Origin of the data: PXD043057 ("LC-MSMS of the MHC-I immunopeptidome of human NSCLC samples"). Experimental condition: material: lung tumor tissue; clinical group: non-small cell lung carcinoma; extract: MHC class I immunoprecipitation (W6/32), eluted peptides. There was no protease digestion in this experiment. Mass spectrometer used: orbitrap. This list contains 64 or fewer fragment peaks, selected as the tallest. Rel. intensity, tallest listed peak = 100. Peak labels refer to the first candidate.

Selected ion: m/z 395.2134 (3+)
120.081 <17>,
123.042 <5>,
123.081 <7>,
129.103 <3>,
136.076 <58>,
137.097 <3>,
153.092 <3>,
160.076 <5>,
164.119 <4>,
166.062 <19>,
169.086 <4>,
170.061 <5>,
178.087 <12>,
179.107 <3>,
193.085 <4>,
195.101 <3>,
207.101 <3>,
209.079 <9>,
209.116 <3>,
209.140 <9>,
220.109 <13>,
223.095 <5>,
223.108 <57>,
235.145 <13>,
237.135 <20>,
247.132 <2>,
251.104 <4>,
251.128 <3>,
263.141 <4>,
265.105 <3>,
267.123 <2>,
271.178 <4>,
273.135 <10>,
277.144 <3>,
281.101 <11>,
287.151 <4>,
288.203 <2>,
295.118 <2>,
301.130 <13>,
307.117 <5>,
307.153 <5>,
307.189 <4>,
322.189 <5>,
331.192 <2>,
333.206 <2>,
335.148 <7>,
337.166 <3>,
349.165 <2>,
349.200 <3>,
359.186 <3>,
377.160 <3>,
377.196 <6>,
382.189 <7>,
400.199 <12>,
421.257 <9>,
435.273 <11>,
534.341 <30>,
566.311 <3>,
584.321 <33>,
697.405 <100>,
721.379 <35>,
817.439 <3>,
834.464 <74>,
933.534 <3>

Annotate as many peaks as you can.
- imm. F, 120.081
- imm. Y, 136.076
- VH-CO internal, 209.140
- a2, 223.108
- YV-CO internal, 235.145
- VH internal, 237.135
- b2, 251.104
- YV internal, 263.141
- y2-NH3, 271.178
- HY-CO internal, 273.135
- y2, 288.203
- HY internal, 301.130
- YVH internal, 400.199
- y3, 435.273
- y4, 534.341
- YVFR internal, 566.311
- y5, 697.405
- y6-NH3, 817.439
- y6, 834.464
- y7, 933.534

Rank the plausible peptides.
SYVHYVFRL
Estimated probability: 99%

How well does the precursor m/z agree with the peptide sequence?
Referenced to the computed m/z of 395.2135, the error is -0.2 ppm.

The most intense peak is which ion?
The ion observed at m/z 697.405 is y5. It represents the last 5 residues (YVFRL), charge 1+.

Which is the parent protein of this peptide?
Dedicator of cytokinesis protein 8 (DOCK8, Q8NF50), residues 850 to 858.

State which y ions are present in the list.
y2, y3, y4, y5, y6 and y7.